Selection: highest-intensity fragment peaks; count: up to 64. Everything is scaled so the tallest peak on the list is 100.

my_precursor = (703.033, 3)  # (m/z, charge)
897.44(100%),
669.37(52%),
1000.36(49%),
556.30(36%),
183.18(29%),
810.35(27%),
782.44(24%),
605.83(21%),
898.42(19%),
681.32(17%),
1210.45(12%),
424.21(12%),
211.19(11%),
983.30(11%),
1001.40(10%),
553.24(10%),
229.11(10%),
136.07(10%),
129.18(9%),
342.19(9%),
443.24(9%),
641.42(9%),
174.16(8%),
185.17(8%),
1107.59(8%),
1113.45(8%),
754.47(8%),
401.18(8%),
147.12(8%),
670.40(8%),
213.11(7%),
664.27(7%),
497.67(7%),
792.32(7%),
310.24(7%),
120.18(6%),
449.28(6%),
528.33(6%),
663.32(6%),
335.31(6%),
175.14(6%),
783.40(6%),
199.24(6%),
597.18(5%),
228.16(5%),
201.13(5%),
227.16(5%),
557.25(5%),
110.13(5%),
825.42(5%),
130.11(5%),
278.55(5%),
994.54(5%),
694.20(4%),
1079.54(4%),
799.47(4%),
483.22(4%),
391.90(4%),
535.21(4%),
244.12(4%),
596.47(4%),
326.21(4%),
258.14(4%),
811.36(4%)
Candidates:
* RTQGLLLDPIW[Trp->Kynurenin]EQENYK (0.90)
Monoisotopic mass: 2106.0746 Da; Share of listed intensity explained: 74%; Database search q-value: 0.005; Measured neutral mass: 2106.077 Da; Residues whose order the peaks leave open: R1-T2, Q3-G4
Assigned peaks:
897.44,b8
669.37,b6
1000.36,y7
556.30,b5
810.35,y6
782.44,b7
605.83,y9++
898.42,b8 iso1
681.32,y5
1210.45,y9
424.21,y3
983.30,y7-NH3
1001.40,y7 iso1
553.24,y4
136.07,immonium Y
129.18,a1 or y1-H2O
443.24,b4
641.42,a6
1107.59,b10
1113.45,y8
754.47,a7
147.12,y1
670.40,b6 iso1
664.27,y5-NH3
497.67,b9++
792.32,y6-H2O
310.24,y2
449.28,b8++
528.33,a5
335.31,b6++
783.40,b7 iso1
994.54,b9
391.90,b7++
535.21,y4-H2O
258.14,b2
811.36,y6 iso1

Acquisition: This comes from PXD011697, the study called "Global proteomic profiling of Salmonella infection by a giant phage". Material from Salmonella phage SPN3US was analysed. Conditions of this sample: material: cells; medium: M9CA medium with glucose. Proteins were proteolysed with trypsin. Spectra were acquired on Orbitrap Fusion Lumos. The fragment scans are low resolution (about ±0.5 m/z).